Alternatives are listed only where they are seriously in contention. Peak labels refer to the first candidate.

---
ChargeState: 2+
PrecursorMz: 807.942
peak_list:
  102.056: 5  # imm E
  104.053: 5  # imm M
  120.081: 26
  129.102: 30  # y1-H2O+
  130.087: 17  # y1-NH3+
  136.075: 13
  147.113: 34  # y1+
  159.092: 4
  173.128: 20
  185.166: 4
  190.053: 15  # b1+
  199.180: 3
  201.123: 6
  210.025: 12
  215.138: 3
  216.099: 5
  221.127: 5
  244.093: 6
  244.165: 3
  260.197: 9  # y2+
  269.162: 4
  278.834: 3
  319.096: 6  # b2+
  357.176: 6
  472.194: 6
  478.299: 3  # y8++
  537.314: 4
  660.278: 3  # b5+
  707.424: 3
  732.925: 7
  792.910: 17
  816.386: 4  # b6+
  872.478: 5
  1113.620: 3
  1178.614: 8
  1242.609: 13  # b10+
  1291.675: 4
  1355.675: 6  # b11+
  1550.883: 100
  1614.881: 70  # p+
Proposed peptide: (+42.01)-M(+15.99)EIIDRPLSEIIK, 99%
Formula: C71H123N17O23S; Theoretical neutral mass: 1613.8698 Da; Intensity explained: 44%; Cleavages seen: 7 of 12; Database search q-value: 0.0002; From protein: Uncharacterized protein (Tb04.2H8.730, Q583Y3); Protein positions: 1-13; Order not fixed by the main ion series: I3-D5, P7-E10

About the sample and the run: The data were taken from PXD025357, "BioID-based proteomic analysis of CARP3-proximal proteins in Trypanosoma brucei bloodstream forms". The material is from Trypanosoma brucei. The sample: material: cells; time: bloodstream form. Proteolysis was carried out with trypsin. What were the spectra measured on? Q Exactive. Processing: isotope clusters collapsed and converted to charge 1; other peaks left as measured.